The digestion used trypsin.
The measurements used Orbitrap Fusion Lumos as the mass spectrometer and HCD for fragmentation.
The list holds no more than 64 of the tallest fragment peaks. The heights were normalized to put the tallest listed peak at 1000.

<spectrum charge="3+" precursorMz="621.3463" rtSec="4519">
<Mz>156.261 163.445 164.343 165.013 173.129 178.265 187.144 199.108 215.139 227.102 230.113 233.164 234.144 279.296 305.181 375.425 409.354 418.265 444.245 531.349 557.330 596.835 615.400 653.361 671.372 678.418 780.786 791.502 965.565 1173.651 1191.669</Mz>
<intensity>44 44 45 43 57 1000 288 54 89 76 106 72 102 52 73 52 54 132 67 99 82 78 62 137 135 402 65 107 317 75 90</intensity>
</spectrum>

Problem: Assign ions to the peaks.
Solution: 678.418 [y6+], 965.565 [y9+], 187.144 [a2+], 653.361 [y12++], 671.372 [b6+], 418.265 [y4+], 791.502 [y7+], 230.113 [int. TQ], 234.144 [y2+], 531.349 [y5+], 1191.669 [y11+], 215.139 [b2+], 557.330 [b5+], 227.102 [int. PE], 1173.651 [y11-H2O+], 305.181 [y3+], 444.245 [b4+], 199.108 [int. PE-CO]

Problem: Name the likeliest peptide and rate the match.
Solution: TLTQLNPESSLFIIASK
ID confidence: 99%
Other possibilities: n/a

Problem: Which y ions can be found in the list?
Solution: y2, y3, y4, y5, y6, y7, y9, y11 and y12.